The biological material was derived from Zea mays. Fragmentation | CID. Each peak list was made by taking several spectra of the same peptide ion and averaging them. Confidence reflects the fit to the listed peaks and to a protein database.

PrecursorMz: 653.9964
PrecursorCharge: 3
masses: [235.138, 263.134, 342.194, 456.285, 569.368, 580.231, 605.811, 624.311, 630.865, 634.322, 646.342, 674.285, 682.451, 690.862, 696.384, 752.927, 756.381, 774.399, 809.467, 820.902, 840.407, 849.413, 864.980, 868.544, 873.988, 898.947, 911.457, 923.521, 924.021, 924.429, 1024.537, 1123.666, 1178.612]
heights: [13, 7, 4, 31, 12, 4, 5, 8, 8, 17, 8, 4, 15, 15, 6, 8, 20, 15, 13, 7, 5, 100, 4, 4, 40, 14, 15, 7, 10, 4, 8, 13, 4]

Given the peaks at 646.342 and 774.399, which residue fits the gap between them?
They sit 128.057 apart, and that matches glutamine (Q) (residue mass 128.059).

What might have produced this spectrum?
YVGEMLGWLHQALASER
Posterior probability: 0.99

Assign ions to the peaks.
646.342 [y6], 774.399 [y7], 911.457 [y8], 1024.537 [y9], 605.811 [y10^2], 634.322 [y11^2], 690.862 [y12^2], 756.381 [y13^2], 820.902 [y14^2], 849.413 [y15^2], 898.947 [y16^2], 263.134 [b2], 580.231 [b5], 840.407 [y15-18^2], 235.138 [a2]

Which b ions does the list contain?
b2 and b5.

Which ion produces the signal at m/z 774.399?
The peak at m/z 774.399 is assigned to y7, which represents the last 7 residues (QALASER), charge 1+.